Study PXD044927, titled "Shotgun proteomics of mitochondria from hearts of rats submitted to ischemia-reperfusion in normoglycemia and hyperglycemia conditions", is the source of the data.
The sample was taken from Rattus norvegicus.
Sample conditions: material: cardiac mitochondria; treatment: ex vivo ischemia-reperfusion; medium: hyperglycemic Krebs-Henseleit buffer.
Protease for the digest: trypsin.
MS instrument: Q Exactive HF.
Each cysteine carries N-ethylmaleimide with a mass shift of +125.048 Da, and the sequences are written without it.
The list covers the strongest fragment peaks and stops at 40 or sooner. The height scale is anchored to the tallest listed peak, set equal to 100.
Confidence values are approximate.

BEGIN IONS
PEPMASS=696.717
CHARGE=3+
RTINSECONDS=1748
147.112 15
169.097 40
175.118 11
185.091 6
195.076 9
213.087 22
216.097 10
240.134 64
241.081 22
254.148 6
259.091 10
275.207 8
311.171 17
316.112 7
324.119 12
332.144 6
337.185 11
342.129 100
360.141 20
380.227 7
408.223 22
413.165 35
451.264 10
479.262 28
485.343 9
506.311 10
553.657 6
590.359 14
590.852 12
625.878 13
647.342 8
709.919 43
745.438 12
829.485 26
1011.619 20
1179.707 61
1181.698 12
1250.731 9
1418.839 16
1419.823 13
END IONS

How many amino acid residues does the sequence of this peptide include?
It has 21 residues.

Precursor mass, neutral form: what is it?
2087.129 Da, obtained as 3 × (m/z − 1.00728).

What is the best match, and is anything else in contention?
- [Acetyl]-SETAPAAPAAPAPAEKTPIKK: 99%

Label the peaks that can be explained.
y1 147.112, internal-AP 169.097, internal-APA 240.134, b2-H2O 241.081, b2 259.091, y2 275.207, internal-APAA 311.171, a3 332.144, internal-PAAP 337.185, b3-H2O 342.129, b3 360.141, internal-PAAPA 408.223, b4-H2O 413.165, internal-PAAPAA 479.262, y4 485.343, y9 2+ 506.311, y11 2+ 590.359, y12 2+ 625.878, y14 2+ 709.919, y15 2+ 745.438, y17 2+ 829.485, y9 1011.619, y11 1179.707, y12 1250.731, y14 1418.839

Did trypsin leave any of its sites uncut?
Cleavage did not occur after K16 and K20; the total is 2.

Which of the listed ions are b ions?
b2 and b3.

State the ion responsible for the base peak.
It is b3-H2O at m/z 342.129: the first 3 residues (SET), charge 1+ after loss of water.

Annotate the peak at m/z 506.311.
Peak at m/z 506.311, assigned y9 2+: the last 9 residues (PAEKTPIKK), charge 2+.